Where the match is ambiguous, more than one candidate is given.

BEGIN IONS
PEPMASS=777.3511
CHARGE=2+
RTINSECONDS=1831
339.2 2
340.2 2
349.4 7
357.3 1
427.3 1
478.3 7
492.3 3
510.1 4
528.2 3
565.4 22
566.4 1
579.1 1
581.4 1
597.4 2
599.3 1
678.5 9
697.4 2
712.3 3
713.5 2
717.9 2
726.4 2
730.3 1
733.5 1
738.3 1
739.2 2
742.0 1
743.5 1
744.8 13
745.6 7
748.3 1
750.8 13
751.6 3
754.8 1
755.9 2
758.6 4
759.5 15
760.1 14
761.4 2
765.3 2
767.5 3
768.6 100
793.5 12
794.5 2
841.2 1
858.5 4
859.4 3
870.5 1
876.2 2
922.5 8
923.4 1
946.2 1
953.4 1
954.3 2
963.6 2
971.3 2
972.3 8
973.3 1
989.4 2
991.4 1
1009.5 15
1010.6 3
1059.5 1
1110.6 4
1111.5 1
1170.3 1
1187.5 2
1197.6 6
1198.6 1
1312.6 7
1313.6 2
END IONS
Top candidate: QLDSTSEDLSESSR (firm)
Elemental formula: C60H100N18O30; Backbone bonds with an ion: 10 of 13
Explained peaks: 349.4: y3, 478.3: y4, 528.2: b5-NH3, 565.4: y5, 566.4: y5+i, 678.5: y6, 768.6: precursor-H2O^2, 793.5: y7, 794.5: y7+i, 858.5: b8-H2O, 922.5: y8, 923.4: y8+i, 1009.5: y9, 1010.6: y9+i, 1110.6: y10, 1111.5: y10+i, 1197.6: y11, 1198.6: y11+i, 1312.6: y12, 1313.6: y12+i

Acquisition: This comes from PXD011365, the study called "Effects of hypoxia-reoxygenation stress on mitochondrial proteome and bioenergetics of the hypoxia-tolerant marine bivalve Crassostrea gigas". The sample is from Magallana gigas. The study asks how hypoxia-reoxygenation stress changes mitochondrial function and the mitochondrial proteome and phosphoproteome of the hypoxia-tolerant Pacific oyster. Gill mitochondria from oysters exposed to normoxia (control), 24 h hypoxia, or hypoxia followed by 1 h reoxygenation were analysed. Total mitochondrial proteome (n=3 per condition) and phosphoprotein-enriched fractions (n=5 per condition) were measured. Experimental condition: material: gill mitochondria. Enzyme: trypsin. Fragmented by CID. Low-resolution MS/MS; allow 0.5 m/z on fragment masses.